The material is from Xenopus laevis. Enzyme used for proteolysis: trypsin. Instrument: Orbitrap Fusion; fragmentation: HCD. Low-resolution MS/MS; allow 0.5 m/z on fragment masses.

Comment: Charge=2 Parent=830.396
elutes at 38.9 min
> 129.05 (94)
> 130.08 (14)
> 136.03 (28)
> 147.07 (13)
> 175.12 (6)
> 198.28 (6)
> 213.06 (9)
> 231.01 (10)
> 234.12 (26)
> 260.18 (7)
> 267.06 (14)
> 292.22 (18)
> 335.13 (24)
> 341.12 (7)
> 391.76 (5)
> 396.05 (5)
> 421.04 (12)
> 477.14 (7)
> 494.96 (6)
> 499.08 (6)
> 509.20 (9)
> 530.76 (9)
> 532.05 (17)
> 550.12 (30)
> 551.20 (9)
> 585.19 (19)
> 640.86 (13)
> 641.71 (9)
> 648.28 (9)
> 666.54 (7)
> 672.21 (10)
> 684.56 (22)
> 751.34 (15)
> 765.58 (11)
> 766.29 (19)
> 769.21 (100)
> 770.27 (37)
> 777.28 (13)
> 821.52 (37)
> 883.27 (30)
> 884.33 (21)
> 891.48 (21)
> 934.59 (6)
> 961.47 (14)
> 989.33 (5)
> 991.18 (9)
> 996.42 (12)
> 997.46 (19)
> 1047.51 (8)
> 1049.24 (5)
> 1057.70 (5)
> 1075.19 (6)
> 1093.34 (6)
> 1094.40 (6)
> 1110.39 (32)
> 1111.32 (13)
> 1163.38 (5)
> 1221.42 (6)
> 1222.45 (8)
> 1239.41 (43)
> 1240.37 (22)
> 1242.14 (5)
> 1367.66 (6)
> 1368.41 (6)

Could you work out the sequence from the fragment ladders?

Precursor m/z 830.396 at 2+ works out to 1658.777 Da neutral mass.

y fragments, read from the C-terminus, starting with one water and one proton (19.018):
y1 147.07: +128.05 = K/Q
y2 234.12: +87.05 = S
y3 335.13: +101.01 = T
y5 585.19: +250.06 = possibly C + F, or C + M(+15.99), or H + L/I, or S + Y
y6 672.21: +87.02 = S
y7 769.21: +97.00 = P
y8 883.27: +114.06 = N
y9 996.42: +113.15 = L/I
y10 1110.39: +113.97 = N
y11 1239.41: +129.02 = E
y12 1367.66: +128.25 = K/Q
How far from the last y ion to MH+? 292.12 = possibly E + Y

b ions: N-terminus first, starting mass one proton (1.007):
b(n) 421.04: +420.03 = a gap, not read here
b(n) 550.12: +129.08 = E
b(n) 777.28: +227.16 = possibly A + R, or K/Q + V, or L/I + N
b(n) 891.48: +114.20 = N
b(n) 1075.19: +183.71 = possibly A + L/I, or P + S

These steps get as far as [292.12](K/Q)ENLNPS[250.06]TS(K/Q), leaving the gaps open. I and L are not distinguished.

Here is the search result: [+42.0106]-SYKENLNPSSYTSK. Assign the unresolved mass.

- [+42.0106]-SY: calculated 292.106, observed 292.12
- SY: calculated 250.095, observed 250.06
Calculated mass 1658.779 Da; observed 1658.777 Da.

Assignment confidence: 99%
Explained peaks:
y_1-H2O: 129.05
immonium Y: 136.03
y_1: 147.07
y_2: 234.12
y_3: 335.13
b_3: 421.04
b_4-H2O: 532.05
b_4: 550.12
b_4 13C: 551.20
y_5: 585.19
y_6: 672.21
y_12^2: 684.56
y_7-H2O: 751.34
y_7: 769.21
y_7 13C: 770.27
b_6: 777.28
parent-H2O^2: 821.52
y_8: 883.27
y_8 13C: 884.33
b_7: 891.48
y_9: 996.42
a_9: 1047.51
b_9: 1075.19
y_10-NH3: 1093.34
y_10: 1110.39
y_10 13C: 1111.32
y_11-H2O: 1221.42
y_11-NH3: 1222.45
y_11: 1239.41
y_11 13C: 1240.37
y_12: 1367.66